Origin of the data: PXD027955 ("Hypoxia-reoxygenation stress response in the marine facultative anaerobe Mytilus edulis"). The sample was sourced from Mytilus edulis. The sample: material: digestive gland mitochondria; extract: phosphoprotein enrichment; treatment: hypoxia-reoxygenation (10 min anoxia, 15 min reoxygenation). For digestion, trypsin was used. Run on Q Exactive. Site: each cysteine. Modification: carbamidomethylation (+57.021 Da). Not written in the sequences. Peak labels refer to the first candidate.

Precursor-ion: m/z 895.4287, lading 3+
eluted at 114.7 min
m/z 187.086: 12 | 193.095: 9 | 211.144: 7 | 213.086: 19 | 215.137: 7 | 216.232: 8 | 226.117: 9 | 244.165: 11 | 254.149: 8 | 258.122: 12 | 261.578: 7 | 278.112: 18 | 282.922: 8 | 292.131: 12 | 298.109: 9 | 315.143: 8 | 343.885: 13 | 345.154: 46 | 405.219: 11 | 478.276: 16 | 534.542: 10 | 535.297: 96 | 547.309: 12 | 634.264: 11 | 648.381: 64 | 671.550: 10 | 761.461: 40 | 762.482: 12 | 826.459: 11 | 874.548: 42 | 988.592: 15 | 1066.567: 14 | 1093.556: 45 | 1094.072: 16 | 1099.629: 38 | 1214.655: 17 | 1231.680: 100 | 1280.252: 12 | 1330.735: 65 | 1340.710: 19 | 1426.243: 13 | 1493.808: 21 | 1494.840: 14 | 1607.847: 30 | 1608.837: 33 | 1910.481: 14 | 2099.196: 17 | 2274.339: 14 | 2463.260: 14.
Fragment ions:
244.165 y2+
478.276 y4+
535.297 y5+
648.381 y6+
761.461 y7+
874.548 y8+
988.592 y9+
1231.680 y11+
1330.735 y12+
1493.808 y13+
1607.847 y14+
345.154 b3+
1099.629 y10-NH3+
1214.655 y11-NH3+
258.122 int(AW)
278.112 int(YN)
315.143 int(WAG)
Call: SAWAGYYDYNYVDQNLIIGPHPK
Est. probability: 99%
Chemical formula: C126H174N30O36
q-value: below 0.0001
Species: Mytilus edulis
Neutral mass: 2683.264 Da
Stretches of unproven order: S1-W3, A4-Y9, D13-Q14, P20-H21, P22-K23